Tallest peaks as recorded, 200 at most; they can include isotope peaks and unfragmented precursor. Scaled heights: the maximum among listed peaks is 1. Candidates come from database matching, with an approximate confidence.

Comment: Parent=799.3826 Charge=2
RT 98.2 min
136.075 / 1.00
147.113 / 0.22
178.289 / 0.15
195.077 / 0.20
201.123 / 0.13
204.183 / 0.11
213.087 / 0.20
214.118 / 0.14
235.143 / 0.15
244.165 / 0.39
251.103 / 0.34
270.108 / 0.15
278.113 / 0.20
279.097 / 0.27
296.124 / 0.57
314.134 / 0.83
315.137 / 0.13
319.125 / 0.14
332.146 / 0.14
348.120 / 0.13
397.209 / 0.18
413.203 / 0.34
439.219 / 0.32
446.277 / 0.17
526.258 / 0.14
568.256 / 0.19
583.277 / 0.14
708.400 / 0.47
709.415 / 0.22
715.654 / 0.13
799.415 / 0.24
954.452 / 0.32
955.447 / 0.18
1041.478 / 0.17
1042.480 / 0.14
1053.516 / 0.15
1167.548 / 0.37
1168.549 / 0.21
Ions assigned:
147.113  y1
439.219  y3
568.256  y4
954.452  y8
1053.516  y9
1167.548  y10
332.146  b3
213.087  b2-H2O
314.134  b3-H2O
413.203  b4-H2O
201.123  internal TV
214.118  internal VN
136.075  immonium Y
315.137  b3-H2O isotope
955.447  y8 isotope
1168.549  y10 isotope
Proposed peptide: [+42.0106]-STTVNVDSLAEYEK
Assignment confidence: 99%
Alternatives: none
PTMs: acetylation on the N-terminus
Intensity explained: 50%
Bonds covered: 7 of 13
Taxon: Homo sapiens
Observed mass: 1596.751 Da
Residues the ladder does not order: S1-T3, D7-A10, Y12-E13

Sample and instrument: Biological source: Homo sapiens. Sample details: strain: OSU-CLL; material: cells; treatment: alkyne-tagged analog 19; time: 2 h; extract: click-chemistry biotin azide streptavidin pull-down, tryptic digest. Proteins were proteolysed with trypsin. Precursors were fragmented using HCD; instrument: Orbitrap Fusion Lumos.